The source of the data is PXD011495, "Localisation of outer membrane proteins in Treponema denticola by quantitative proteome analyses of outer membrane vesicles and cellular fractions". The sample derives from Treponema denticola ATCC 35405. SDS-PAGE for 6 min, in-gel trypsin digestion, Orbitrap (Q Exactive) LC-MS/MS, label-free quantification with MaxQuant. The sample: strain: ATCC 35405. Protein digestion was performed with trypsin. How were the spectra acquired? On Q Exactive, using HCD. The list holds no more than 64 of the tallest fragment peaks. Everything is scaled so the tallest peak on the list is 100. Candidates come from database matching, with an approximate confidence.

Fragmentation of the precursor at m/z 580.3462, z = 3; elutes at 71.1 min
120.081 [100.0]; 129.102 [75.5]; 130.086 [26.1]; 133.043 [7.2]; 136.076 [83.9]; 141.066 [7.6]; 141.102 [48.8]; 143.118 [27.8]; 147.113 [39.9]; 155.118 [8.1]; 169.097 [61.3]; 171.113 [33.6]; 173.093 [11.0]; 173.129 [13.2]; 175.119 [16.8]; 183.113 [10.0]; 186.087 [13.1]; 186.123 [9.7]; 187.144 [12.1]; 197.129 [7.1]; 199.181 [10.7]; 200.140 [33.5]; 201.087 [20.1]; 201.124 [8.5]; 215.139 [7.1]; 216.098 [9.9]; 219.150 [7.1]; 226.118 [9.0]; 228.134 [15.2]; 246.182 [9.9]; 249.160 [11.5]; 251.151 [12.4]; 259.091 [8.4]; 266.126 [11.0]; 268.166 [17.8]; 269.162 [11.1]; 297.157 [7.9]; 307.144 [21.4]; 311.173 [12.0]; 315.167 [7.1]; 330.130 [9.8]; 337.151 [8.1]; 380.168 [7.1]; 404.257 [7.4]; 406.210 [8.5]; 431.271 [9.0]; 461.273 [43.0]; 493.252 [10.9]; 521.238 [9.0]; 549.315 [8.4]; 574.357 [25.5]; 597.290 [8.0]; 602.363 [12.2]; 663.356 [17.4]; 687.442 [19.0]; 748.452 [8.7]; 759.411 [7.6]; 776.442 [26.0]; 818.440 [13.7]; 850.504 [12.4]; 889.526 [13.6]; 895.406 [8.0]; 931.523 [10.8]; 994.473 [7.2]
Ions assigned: [(147.113, "y(1) +K"), (246.182, "y(2) +V"), (461.273, "y(5) +GGT"), (574.357, "y(6) +I"), (687.442, "y(7) +L"), (850.504, "y(8) +Y"), (171.113, "b(2) +IG"), (776.442, "b(7)"), (889.526, "b(8) +I"), (129.102, "y(1)-H2O"), (130.086, "y(1)-NH3"), (759.411, "b(7)-NH3"), (143.118, "a(2)"), (748.452, "a(7)"), (216.098, "int. GGT"), (228.134, "int. IGG"), (315.167, "int. GGTV"), (380.168, "int. HQN"), (493.252, "int. IHQN"), (136.076, "imm. Y")]
Peptide: IGIIHQNIYLIGGTVK
Confidence in the match: very high, 99%
Competing matches: none
Formula: C81H135N21O21; Calculated mass: 1738.0141 Da; Precursor mass error: +1.5 ppm; Explained intensity: 43%; Backbone bonds with an ion: 8 of 15; Protein: ABC transporter, ATP-binding/permease protein (TDE_1311, Q73N45); Organism: Treponema denticola; Order not shown by the fragments: I1-G2, I3-N7, G12-T14